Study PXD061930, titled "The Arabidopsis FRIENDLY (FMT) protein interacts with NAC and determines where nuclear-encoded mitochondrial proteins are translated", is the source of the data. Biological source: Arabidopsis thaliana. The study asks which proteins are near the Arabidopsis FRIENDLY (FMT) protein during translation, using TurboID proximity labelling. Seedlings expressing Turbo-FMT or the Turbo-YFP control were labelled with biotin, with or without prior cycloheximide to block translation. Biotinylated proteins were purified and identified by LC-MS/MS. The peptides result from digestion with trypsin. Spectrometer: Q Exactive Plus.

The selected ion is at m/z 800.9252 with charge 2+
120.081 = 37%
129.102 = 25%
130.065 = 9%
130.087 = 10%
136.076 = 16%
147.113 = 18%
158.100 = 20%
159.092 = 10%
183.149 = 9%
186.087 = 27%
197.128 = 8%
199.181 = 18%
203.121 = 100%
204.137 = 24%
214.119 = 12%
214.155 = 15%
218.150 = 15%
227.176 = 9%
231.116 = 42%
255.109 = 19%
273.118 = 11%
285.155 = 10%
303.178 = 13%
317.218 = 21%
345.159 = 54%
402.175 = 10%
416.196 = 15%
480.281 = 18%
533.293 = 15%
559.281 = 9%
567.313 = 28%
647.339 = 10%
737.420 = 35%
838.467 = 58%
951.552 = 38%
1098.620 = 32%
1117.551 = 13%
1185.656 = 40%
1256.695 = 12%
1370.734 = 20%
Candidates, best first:
1. MVNASFITGLSYLGK [firm, 99%]
Chemical formula: C73H117N17O21S
Calculated monoisotopic mass: 1599.8331 Da
Precursor error: +1.7 ppm
Peak annotations: 120.081 immonium F, 129.102 y1-H2O, 130.087 y1-NH3, 136.076 immonium Y, 147.113 y1, 186.087 int NA, 203.121 a2, 204.137 y2, 214.119 int VN, 231.116 b2, 255.109 int NAS-H2O, 273.118 int NAS, 285.155 int VNA, 317.218 y3, 345.159 b3, 416.196 b4, 480.281 y4, 567.313 y5, 737.420 y7, 838.467 y8, 951.552 y9, 1098.620 y10, 1185.656 y11, 1256.695 y12, 1370.734 y13